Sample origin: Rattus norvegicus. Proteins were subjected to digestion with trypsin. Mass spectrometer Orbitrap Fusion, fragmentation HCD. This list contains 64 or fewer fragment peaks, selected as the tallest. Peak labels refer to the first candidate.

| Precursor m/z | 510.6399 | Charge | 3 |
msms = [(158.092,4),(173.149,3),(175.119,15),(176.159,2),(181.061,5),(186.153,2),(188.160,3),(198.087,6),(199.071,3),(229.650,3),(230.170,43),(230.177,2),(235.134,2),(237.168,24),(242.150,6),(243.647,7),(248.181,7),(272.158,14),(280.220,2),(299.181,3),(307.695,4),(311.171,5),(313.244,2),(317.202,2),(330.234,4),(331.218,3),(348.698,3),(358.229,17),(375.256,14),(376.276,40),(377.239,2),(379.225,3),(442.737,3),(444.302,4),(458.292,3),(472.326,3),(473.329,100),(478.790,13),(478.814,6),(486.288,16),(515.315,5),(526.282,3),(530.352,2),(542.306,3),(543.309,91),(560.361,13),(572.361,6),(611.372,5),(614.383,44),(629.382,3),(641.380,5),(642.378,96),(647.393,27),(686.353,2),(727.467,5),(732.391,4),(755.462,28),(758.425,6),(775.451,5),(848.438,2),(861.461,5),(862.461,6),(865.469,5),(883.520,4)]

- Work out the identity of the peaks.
  376.276: y1
473.329: y2
237.168: y2++
560.361: y3
647.393: y4
775.451: y5
358.229: b1
486.288: b2
543.309: b3
642.378: b4
755.462: b5
883.520: b6
629.382: y4-H2O
758.425: y5-NH3
379.225: y5-H2O++
526.282: b3-NH3
330.234: a1
458.292: a2
515.315: a3
614.383: a4
727.467: a5
242.150: LQ internal
230.170: cleaved tag

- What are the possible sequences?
  [+229.1629]-QQGVLQSSPK[+229.1629] (confident)